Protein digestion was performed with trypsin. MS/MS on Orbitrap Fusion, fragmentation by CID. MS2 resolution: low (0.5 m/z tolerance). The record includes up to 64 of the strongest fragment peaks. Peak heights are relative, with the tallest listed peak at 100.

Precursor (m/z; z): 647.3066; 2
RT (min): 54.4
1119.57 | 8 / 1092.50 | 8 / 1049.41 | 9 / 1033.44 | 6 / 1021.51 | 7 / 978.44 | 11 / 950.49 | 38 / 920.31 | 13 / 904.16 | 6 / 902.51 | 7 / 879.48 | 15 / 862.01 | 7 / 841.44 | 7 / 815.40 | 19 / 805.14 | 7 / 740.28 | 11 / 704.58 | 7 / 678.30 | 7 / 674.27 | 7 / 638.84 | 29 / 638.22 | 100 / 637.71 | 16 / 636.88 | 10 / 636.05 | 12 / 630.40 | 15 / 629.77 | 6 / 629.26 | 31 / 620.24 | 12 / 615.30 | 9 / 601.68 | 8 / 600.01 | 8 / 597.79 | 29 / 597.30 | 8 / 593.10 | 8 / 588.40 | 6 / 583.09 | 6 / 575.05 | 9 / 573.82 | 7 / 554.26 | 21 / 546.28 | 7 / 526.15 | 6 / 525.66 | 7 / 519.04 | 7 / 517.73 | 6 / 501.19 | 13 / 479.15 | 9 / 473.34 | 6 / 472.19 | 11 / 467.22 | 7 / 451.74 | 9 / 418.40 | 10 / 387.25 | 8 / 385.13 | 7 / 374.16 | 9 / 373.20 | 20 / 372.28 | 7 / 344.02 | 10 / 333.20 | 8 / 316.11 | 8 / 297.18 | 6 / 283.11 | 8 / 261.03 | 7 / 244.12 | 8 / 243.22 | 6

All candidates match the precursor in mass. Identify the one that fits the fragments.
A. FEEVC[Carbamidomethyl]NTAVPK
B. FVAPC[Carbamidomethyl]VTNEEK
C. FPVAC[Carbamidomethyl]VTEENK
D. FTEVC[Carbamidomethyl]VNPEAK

C, namely FPVAC[Carbamidomethyl]VTEENK. The matched b and y ions number 3 for A, 6 for B, 13 for C and 2 for D.

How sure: 99%
What each peak is:
243.22 y2-H2O
244.12 y2-NH3
261.03 y2
316.11 a3
344.02 b3
373.20 y3-NH3
387.25 a4
501.19 y4-H2O
519.04 y4
573.82 y10++
575.05 b5
620.24 y5
638.22 p-H2O++
674.27 b6
879.48 y7
950.49 y8
1033.44 b9
1049.41 y9